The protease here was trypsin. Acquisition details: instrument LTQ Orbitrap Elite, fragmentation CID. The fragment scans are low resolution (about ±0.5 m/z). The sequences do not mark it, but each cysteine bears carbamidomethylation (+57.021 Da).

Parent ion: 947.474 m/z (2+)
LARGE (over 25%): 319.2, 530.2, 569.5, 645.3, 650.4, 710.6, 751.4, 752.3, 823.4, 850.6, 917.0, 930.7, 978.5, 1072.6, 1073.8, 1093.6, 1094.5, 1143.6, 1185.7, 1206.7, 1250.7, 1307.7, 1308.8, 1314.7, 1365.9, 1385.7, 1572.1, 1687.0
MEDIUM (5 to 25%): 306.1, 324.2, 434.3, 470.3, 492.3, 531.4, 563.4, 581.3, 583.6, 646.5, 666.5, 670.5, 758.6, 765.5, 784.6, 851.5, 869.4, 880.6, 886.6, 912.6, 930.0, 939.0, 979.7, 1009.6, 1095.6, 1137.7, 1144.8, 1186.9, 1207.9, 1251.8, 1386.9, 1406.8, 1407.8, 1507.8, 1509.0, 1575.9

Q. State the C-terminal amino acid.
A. It is arginine (R).

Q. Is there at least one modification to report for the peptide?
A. No modification to report.

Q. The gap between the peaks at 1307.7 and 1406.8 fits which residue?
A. Difference 99.1, in line with valine (V) (residue mass 99.1).

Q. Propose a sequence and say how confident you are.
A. GTEVTVTIDKVTSEDSGR, 99%

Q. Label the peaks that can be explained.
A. y3 = 319.2, y4 = 434.3, y5 = 563.4, y6 = 650.4, y7 = 751.4, y8 = 850.6, y9 = 978.5, y10 = 1093.6, y11 = 1206.7, y12 = 1307.7, y13 = 1406.8, y14 = 1507.8, b11 = 1143.6, b13(2+) = 666.5, b15 = 1575.9, b5-H2O = 470.3, b6-H2O = 569.5, b7-H2O = 670.5, b13-NH3 = 1314.7, y7+i = 752.3, y8+i = 851.5, y9+i = 979.7, y10+i = 1094.5, b11+i = 1144.8, y12+i = 1308.8, y13+i = 1407.8

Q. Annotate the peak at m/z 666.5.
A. mz=666.5; ion=b13(2+); description=the first 13 residues (GTEVTVTIDKVTS), charge 2+

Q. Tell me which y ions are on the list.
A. y3, y4, y5, y6, y7, y8, y9, y10, y11, y12, y13 and y14.